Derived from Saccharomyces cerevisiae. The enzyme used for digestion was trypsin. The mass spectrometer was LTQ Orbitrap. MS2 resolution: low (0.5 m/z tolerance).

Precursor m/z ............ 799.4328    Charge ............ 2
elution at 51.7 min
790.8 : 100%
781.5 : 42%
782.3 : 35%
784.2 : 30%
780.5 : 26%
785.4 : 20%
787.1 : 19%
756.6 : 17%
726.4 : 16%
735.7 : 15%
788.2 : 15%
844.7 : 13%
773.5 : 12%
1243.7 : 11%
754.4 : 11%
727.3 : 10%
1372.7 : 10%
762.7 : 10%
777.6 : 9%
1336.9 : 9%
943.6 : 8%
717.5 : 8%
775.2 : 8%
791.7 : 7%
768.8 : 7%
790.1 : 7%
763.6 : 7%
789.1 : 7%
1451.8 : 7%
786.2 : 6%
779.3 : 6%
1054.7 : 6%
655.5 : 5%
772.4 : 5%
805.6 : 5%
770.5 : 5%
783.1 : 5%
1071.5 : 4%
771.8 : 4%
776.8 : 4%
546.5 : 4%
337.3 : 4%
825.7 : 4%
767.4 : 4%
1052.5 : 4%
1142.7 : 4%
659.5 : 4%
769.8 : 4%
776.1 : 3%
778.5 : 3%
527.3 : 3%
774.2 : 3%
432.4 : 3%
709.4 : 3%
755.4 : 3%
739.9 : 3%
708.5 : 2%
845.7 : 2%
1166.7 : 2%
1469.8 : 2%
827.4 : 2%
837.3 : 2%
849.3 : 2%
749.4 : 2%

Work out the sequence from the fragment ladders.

The precursor sits at m/z 799.4328 with charge 2+, so the neutral mass is 1596.851 Da.

In the y series, reading runs from the C-terminus and begins at water plus a proton (19.018):
y ion 432.4: +413.4 = a stretch that the mass alone does not identify
y ion 546.5: +114.1 = N
y ion 659.5: +113.0 = L/I
y ion 773.5: +114.0 = N
y ion 844.7: +71.2 = A
y ion 943.6: +98.9 = V
y ion 1071.5: +127.9 = K/Q
y ion 1142.7: +71.2 = A
y ion 1243.7: +101.0 = T
y ion 1372.7: +129.0 = E
y ion 1469.8: +97.1 = P
Beyond the last y ion, up to the whole peptide (MH+): 128.1 = K/Q

b series, read from the N-terminus, beginning at a proton (1.007):
b ion 527.3: +526.3 = a stretch that the mass alone does not identify
b ion 655.5: +128.2 = K/Q
b ion 754.4: +98.9 = V
b ion 825.7: +71.3 = A
b ion 1052.5: +226.8 = a gap consistent with A + R, or K/Q + V, or L/I + N
b ion 1166.7: +114.2 = N
b ion 1336.9: +170.2 = a gap consistent with A + V, or G + L/I
Last b ion to whole peptide (MH+, less water): 242.9 = a gap consistent with D + K/Q, or E + N, or G + W, or R + S

The steps fix (K/Q)PETA(K/Q)VANLN<170.2><242.9>, where a mass stands for residues that they leave open. Any L could be I.

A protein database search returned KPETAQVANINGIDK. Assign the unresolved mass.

170.2 = GI (calculated 170.106)
242.9 = DK (calculated 243.122)
Peptide mass: 1596.847 Da (calculated).

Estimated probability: 99%
Matched peaks: 790.8 precursor-18(2+), 756.6 y7-17, 735.7 y14(2+), 844.7 y8, 773.5 y7, 1243.7 y12, 754.4 b7, 1372.7 y13, 1336.9 b13, 943.6 y9, 1054.7 y10-17, 655.5 b6, 1071.5 y10, 546.5 y5, 337.3 b3-18, 825.7 b8, 1052.5 b10, 1142.7 y11, 659.5 y6, 527.3 b5, 432.4 y4, 845.7 y8 iso1, 1166.7 b11, 1469.8 y14, 827.4 y8-17